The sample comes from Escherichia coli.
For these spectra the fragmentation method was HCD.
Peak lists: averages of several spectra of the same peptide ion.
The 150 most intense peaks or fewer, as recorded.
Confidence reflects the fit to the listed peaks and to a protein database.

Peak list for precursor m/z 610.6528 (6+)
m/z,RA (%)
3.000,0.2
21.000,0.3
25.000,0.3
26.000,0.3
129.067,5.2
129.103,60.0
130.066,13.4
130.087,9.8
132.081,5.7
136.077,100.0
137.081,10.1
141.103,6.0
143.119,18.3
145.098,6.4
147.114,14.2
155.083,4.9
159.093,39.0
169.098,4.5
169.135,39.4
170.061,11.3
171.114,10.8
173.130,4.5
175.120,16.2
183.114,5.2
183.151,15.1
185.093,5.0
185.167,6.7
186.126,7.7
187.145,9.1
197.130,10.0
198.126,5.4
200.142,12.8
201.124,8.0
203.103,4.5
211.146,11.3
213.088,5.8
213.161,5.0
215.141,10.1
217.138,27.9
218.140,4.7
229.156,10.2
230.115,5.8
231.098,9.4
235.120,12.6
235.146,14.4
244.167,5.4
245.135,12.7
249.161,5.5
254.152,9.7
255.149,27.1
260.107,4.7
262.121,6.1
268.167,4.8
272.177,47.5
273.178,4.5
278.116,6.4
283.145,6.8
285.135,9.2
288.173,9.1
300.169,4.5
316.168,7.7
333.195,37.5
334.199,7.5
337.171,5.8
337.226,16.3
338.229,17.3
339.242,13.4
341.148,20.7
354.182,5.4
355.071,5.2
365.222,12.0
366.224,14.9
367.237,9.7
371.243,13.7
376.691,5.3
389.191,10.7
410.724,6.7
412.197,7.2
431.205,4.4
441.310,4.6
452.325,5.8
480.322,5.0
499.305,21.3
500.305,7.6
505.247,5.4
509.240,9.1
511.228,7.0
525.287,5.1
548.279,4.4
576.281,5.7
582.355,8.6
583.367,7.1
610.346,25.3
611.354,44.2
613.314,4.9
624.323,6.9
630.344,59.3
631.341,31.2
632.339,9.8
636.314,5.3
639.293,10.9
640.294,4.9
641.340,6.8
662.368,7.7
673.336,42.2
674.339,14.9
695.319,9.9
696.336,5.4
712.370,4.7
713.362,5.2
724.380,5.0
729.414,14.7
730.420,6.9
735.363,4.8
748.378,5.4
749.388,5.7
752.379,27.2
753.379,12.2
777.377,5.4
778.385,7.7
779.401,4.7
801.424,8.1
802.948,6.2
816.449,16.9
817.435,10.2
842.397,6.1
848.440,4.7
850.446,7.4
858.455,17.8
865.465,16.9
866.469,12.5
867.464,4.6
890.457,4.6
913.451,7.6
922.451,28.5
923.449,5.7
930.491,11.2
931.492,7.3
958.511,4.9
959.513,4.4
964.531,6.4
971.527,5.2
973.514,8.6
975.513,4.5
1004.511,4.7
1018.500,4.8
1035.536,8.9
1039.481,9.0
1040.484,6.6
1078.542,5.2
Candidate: LPHFEQLVYPQWLHDLQQGKEVTAKPAGDWK (0.90)
Mods: none | Chemical formula: C171H252N44O46 | Protein match: Thiosulfate sulfurtransferase YnjE (ynjE, P78067) | Taxon: Escherichia coli
Assigned peaks: 129.103: y1-H2O; 130.087: y1-NH3; 136.077: imm Y; 137.081: imm Y 13C; 147.114: y1; 159.093: imm W; 183.151: a2; 211.146: b2; 316.168: y2-NH3; 333.195: y2; 334.199: y2 13C; 337.171: y6^2+; 341.148: int. PAGD; 376.691: b6^2+; 389.191: int. YPQ; 412.197: int. PQW; 505.247: y4; 511.228: int. PHFE; 525.287: int. PQWL; 576.281: y5; 624.323: b5; 639.293: int. PHFEQ; 640.294: int. PHFEQ 13C; 673.336: y6; 674.339: y6 13C; 724.380: a6; 749.388: y14-NH3^2+; 752.379: b6; 753.379: b6 13C; 777.377: int. PQWLHD; 801.424: y7; 817.435: b13-H2O^2+; 848.440: b7-NH3; 865.465: b7; 866.469: b7 13C; 867.464: b7 13C2; 964.531: b8; 973.514: y9; 1004.511: y18^2+